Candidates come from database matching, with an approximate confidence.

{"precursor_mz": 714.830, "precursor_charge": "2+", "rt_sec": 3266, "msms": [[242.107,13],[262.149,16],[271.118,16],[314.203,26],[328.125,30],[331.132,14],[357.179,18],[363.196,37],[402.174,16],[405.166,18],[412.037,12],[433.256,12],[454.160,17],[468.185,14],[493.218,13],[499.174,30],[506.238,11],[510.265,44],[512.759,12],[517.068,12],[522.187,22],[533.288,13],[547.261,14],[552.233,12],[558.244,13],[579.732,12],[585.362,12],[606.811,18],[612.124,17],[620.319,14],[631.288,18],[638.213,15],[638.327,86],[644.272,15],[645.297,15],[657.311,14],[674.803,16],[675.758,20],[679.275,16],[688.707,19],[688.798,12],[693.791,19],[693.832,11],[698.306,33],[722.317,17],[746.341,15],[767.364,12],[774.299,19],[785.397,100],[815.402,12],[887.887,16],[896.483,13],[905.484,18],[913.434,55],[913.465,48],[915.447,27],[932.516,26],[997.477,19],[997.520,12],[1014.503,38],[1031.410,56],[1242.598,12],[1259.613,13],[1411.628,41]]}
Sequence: DANNTQFQFTSR, 99%
Mods: none
Theoretical neutral mass: 1427.6430 Da
Share of listed intensity explained: 35%
Bond coverage: 9 of 11
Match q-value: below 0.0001
Protein's organism: Schizosaccharomyces pombe
Observed mass: 1427.645 Da
Fragment assignments: 262.149 [y_2]; 363.196 [y_3]; 499.174 [b_5-NH3]; 510.265 [y_4]; 620.319 [y_5-H2O]; 638.327 [y_5]; 644.272 [b_6]; 657.311 [y_11 2+]; 774.299 [b_7-NH3]; 785.397 [y_6]; 913.465 [y_7]; 997.477 [y_8-NH3]; 1014.503 [y_8]; 1242.598 [y_10]

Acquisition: Organism: Schizosaccharomyces pombe 927. Conditions of this sample: material: mitochondria; extract: anti-cMyc immunoprecipitate. Proteins were cut into peptides with trypsin. Measured on timsTOF Pro.